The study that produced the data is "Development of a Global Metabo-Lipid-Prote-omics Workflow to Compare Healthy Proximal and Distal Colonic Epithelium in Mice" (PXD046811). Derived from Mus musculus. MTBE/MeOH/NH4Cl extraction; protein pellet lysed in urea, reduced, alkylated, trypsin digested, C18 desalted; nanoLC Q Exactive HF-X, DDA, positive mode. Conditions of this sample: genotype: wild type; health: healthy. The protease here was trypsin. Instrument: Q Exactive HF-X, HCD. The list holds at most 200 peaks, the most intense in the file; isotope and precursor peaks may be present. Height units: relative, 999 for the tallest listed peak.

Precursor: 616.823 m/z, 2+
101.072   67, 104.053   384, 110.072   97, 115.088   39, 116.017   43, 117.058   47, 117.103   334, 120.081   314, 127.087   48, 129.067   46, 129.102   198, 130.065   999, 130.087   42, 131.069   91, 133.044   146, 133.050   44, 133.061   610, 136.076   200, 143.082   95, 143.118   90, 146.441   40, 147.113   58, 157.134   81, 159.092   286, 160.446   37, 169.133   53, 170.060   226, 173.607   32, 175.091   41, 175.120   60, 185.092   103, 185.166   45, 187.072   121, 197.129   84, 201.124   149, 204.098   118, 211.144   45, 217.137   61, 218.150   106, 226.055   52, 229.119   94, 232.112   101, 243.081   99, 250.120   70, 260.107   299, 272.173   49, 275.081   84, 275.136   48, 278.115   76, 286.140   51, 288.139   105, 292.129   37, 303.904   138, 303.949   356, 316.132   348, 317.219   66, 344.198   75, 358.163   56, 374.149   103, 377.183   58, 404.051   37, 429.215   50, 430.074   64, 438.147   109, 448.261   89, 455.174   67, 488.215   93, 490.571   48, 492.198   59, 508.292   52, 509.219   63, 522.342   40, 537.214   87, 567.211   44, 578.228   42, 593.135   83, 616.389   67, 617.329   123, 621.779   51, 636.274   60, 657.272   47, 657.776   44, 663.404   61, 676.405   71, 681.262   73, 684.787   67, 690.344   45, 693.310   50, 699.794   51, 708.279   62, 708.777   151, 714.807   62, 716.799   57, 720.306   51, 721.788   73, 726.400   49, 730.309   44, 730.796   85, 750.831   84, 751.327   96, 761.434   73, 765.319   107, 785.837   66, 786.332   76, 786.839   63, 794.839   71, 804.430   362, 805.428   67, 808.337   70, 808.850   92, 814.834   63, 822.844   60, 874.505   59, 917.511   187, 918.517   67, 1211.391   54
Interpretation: [Acetyl]-AAMLGDAIMVAK
Match confidence: firm, 99%
Modifications: acetylation on the N-terminus
Protein: Atypical kinase COQ8A, mitochondrial (Coq8a, Q60936)
Taxon: Mus musculus
Precursor neutral mass: 1231.631 Da
Order taken from the database: A1-A2, G5-I8
Fragment ions:
- immonium M, 104.05
- y8, 804.43
- b3, 316.13
- y1-H2O, 129.10
- y9, 917.51
- y2-NH3, 201.12
- y2, 218.15
- a3, 288.14
- b2, 185.09
- y4, 448.26
- y8 iso1, 805.43
- y9 iso1, 918.52
- y3, 317.22
- y1, 147.11
- b4, 429.22
- y1-NH3, 130.09